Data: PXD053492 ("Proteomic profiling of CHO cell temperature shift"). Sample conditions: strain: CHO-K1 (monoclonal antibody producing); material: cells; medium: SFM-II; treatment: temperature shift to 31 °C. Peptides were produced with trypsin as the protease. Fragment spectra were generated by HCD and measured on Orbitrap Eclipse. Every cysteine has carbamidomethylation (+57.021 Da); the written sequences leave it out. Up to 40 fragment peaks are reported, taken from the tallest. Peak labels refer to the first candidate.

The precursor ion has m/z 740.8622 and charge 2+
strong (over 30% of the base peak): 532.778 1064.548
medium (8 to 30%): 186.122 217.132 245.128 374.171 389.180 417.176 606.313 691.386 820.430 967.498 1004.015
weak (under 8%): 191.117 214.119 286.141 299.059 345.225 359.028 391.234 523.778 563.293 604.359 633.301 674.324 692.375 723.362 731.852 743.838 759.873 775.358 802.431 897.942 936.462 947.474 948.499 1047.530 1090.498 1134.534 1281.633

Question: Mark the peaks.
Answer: 391.234 y(3) | 604.359 y(5) | 691.386 y(6) | 820.430 y(7) | 967.498 y(8) | 1064.548 y(9) | 532.778 y(9)^2 | 606.313 y(10)^2 | 417.176 b(4) | 1090.498 b(10) | 1047.530 y(9)-17 | 523.778 y(9)-18^2 | 389.180 a(4) | 731.852 parent-18^2 | 217.132 FP-28 internal | 245.128 FP internal | 374.171 PFE internal | 674.324 PFESGR internal

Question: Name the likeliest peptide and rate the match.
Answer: [Gln->pyro-Glu]-QSAFPFESGRPFK
Probability: 99%
Competing matches: none found